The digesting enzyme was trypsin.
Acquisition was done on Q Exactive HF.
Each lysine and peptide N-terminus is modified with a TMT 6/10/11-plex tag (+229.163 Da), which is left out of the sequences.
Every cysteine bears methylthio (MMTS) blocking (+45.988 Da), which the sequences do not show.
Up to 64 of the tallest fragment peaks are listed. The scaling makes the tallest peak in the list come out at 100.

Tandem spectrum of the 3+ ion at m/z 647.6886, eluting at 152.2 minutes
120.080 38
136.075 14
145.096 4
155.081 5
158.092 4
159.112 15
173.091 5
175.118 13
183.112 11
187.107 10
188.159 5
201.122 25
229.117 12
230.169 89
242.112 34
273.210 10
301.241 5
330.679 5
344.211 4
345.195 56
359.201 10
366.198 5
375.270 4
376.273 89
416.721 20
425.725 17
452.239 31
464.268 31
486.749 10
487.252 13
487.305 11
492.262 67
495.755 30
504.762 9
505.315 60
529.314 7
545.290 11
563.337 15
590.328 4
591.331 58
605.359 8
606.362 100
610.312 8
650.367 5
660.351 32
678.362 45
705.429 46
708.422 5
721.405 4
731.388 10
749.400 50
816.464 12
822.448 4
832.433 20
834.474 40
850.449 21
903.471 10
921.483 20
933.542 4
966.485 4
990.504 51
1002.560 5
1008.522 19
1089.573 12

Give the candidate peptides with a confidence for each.
DFVSATASVEVTEK
Certainty: 0.99

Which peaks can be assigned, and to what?
* 376.273 = y1
* 505.315 = y2
* 606.362 = y3
* 705.429 = y4
* 834.474 = y5
* 933.542 = y6
* 345.195 = b1
* 492.262 = b2
* 591.331 = b3
* 678.362 = b4
* 749.400 = b5
* 850.449 = b6
* 921.483 = b7
* 1008.522 = b8
* 487.305 = y2-H2O
* 344.211 = y4-H2O++
* 816.464 = y5-H2O
* 1002.560 = y7-H2O
* 660.351 = b4-H2O
* 731.388 = b5-H2O
* 832.433 = b6-H2O
* 903.471 = b7-H2O
* 990.504 = b8-H2O
* 1089.573 = b9-H2O
* 464.268 = a2
* 563.337 = a3
* 650.367 = a4
* 721.405 = a5
* 822.448 = a6
* 145.096 = internal AT-CO
* 155.081 = internal AT-H2O
* 159.112 = internal VS-CO
* 173.091 = internal AT
* 183.112 = internal VT-H2O
* 187.107 = internal VS
* 201.122 = internal VT
* 229.117 = internal VE
* 120.080 = immonium F
* 230.169 = intact tag

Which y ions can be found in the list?
y1, y2, y3, y4, y5 and y6.